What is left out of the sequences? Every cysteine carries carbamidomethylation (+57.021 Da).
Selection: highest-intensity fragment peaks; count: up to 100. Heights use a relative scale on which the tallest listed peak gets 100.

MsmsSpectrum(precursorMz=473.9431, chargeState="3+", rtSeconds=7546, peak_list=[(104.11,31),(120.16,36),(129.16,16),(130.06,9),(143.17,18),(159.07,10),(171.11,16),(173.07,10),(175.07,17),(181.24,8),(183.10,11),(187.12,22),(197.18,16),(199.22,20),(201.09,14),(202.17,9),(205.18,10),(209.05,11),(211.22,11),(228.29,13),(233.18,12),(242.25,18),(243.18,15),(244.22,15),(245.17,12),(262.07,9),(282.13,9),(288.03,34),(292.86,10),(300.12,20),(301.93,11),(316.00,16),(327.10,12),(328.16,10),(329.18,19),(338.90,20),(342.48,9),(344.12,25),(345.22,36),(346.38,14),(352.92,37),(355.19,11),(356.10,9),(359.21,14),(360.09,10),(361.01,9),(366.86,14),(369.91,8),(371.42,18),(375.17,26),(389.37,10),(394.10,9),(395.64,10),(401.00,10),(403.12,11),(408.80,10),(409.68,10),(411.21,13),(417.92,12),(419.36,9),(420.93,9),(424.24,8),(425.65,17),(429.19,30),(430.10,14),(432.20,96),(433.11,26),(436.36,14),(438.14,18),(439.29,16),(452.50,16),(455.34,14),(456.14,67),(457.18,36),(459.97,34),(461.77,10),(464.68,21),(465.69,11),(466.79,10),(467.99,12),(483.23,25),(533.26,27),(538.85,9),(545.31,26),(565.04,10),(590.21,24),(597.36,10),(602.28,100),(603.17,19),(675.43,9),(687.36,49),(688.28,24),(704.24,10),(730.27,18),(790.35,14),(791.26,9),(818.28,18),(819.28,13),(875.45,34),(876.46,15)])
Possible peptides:
- KAGLLFGMGLSGIR 99%
Modified residues: none
Chemical formula: C64H110N18O16S
Theoretical neutral mass: 1418.8068 Da
Bonds covered: 10 of 13
Order not shown by the fragments: K1-G3
Fragment annotation: [(175.07, "y1 +R"), (288.03, "y2 +I"), (345.22, "y3 +G"), (432.20, "y4 +S"), (545.31, "y5 +L"), (602.28, "y6 +G"), (790.35, "y8 +GM"), (395.64, "y8^2"), (129.16, "b3^2 +KAG"), (483.23, "b5 +LL"), (242.25, "b5^2"), (687.36, "b7 +FG"), (344.12, "b7^2"), (875.45, "b9 +MG"), (183.10, "b2-17"), (429.19, "b9-18^2"), (104.11, "Imm-M"), (120.16, "Imm-F"), (433.11, "y4 isotope"), (603.17, "y6 isotope"), (688.28, "b7 isotope"), (791.26, "y8 isotope"), (876.46, "b9 isotope")]

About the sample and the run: Proteins were cut into peptides with trypsin. Precursors were fragmented using HCD. Fragment m/z values are accurate only to about 0.5.